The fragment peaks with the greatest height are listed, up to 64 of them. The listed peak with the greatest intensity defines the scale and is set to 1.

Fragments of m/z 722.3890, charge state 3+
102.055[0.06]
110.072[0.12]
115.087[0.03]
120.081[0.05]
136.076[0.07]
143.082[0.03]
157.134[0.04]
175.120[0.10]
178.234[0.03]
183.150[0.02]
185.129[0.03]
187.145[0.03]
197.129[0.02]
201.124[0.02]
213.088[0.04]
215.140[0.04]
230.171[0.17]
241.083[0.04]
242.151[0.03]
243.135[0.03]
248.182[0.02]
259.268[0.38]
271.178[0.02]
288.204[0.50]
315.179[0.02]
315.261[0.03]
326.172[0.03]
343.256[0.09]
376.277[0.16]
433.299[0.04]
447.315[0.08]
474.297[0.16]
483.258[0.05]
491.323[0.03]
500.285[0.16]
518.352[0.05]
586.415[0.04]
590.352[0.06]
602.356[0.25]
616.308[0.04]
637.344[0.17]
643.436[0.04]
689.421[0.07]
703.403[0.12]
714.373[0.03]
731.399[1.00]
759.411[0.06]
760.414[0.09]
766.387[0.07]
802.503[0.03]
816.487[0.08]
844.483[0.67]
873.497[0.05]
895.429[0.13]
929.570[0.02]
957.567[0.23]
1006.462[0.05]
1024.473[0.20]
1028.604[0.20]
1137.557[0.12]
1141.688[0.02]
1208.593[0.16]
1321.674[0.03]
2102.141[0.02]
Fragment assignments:
102.055  E immonium
110.072  H immonium
157.134  internal IA-CO
175.120  y1
185.129  internal IA
213.088  internal PD
215.140  internal EL-CO
230.171  cleaved tag
243.135  internal EL
271.178  y2-NH3
288.204  y2
315.261  a1
326.172  internal PDL
343.256  b1
474.297  b2
483.258  y4-NH3
500.285  y4
602.356  b3
637.344  y5
703.403  a4
714.373  b4-NH3
731.399  b4
766.387  y6
816.487  a5
844.483  b5
895.429  y7
929.570  a6
957.567  b6
1006.462  y8-H2O
1024.473  y8
1028.604  b7
1137.557  y9
1141.688  b8
1208.593  y10
1321.674  y11
Rank 1: (+229.16)-LMQELIAIEEEHPDLR
Assignment confidence: very high, 99%
Not ruled out: -
Mass error: +2.3 ppm; Cleavages seen: 14 of 15; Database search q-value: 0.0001; Taxon: Bacillus subtilis

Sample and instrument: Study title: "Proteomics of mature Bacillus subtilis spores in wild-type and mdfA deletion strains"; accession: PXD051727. The origin of the sample is Bacillus subtilis PY79. Conditions of this sample: strain: PY79; material: mature spores; extract: high pH reversed-phase peptide fraction; fraction: 3. The protease here was trypsin. The peptides were measured on Orbitrap Fusion.